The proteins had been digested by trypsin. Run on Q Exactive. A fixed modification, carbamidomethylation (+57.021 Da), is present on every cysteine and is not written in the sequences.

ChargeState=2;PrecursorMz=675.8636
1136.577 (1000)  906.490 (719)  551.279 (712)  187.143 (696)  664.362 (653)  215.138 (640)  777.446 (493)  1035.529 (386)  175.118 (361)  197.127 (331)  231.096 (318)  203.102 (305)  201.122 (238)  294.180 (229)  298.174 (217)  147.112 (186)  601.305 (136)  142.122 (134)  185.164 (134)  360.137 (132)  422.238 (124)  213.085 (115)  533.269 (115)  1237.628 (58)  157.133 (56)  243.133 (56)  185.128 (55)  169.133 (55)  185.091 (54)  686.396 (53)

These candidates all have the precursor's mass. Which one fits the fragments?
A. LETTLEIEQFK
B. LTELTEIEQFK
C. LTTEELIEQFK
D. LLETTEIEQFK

Answer: C, LTTEELIEQFK. Per candidate, the matched b and y ions number 8 for A, 8 for B, 11 for C and 6 for D.

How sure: 99%
Fragment matches:
147.11	y1
185.09	TT-H2O internal
187.14	a2
197.13	b2-H2O
203.10	TT internal
213.09	TE-H2O internal
215.14	b2
231.10	TE internal
243.13	EL internal
294.18	y2
298.17	b3-H2O
360.14	TEE internal
422.24	y3
533.27	y4-H2O
551.28	y4
664.36	y5
777.45	y6
906.49	y7
1035.53	y8
1136.58	y9
1237.63	y10